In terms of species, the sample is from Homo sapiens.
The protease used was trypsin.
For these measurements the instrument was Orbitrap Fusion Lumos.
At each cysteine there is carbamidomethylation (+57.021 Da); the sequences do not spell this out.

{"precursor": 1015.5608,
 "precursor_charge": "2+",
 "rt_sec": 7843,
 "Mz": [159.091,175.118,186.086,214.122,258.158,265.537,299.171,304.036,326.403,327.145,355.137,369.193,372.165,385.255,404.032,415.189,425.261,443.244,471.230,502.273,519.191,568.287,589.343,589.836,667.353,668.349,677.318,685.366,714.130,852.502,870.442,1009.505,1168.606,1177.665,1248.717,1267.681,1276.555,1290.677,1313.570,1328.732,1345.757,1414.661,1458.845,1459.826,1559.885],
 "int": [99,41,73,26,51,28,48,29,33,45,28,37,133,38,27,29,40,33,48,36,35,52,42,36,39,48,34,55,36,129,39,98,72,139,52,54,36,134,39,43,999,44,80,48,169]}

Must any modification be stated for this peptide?
Negative.

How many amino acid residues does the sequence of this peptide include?
Residue count: 18.

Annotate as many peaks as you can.
175.118 is y1, 425.261 is y3, 852.502 is y7, 1177.665 is y10, 589.343 is y10²⁺, 1345.757 is y12, 1458.845 is y13, 1559.885 is y14, 186.086 is b2, 372.165 is b3, 471.230 is b4, 685.366 is b6, 1328.732 is y12-NH3, 355.137 is b3-NH3, 667.353 is b6-H2O, 159.091 is imm(W)

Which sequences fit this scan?
#1 GQWVTLPAPLDTINVHLR - 99%